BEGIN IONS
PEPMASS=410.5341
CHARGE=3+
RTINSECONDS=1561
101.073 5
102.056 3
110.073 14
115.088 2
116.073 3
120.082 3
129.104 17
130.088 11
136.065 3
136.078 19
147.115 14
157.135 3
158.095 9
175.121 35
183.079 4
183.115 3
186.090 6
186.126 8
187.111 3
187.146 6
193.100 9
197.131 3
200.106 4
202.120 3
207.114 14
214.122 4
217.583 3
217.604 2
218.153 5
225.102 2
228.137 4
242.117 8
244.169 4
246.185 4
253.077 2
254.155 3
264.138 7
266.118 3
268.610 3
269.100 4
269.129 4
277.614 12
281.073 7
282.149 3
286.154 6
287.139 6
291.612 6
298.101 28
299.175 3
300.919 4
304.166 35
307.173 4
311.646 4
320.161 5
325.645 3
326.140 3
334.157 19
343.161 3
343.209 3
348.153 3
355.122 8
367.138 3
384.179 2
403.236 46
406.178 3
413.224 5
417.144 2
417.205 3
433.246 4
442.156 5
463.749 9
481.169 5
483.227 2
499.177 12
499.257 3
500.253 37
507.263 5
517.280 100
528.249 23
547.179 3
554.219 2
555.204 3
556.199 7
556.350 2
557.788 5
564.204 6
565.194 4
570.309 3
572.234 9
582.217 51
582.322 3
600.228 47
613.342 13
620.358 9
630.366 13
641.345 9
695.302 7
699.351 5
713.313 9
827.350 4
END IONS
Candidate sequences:
1) C(cam)HGSGTLNVER 99%
Intensity explained: 58%
From protein: Chaperone protein DnaJ (dnaJ, A0AAW9K179)
Position in protein: 174-184
Residues the ladder does not order: C1-H2
Ion assignments:
| m/z | ion |
|---|---|
| 102.056 | E immonium |
| 110.073 | H immonium |
| 158.095 | y1-NH3 |
| 175.121 | y1 |
| 186.126 | internal-NV-CO |
| 202.120 | y3 2+ |
| 214.122 | internal-NV |
| 228.137 | internal-LN |
| 286.154 | y2-H2O |
| 287.139 | y2-NH3 |
| 291.612 | b6-H2O 2+ |
| 298.101 | b2 |
| 304.166 | y2 |
| 307.173 | y5-NH3 2+ |
| 348.153 | b7-H2O 2+ |
| 355.122 | b3 |
| 403.236 | y3 |
| 442.156 | b4 |
| 481.169 | b5-H2O |
| 499.177 | b5 |
| 500.253 | y4-NH3 |
| 517.280 | y4 |
| 572.234 | a6 |
| 582.217 | b6-H2O |
| 600.228 | b6 |
| 613.342 | y5-NH3 |
| 630.366 | y5 |
| 695.302 | b7-H2O |
| 713.313 | b7 |

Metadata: The sample: material: bacterial cells; medium: meat simulation medium; time: exponential growth phase. The enzyme used for digestion was trypsin. Instrument used: Q Exactive HF-X. Fragmentation used: HCD.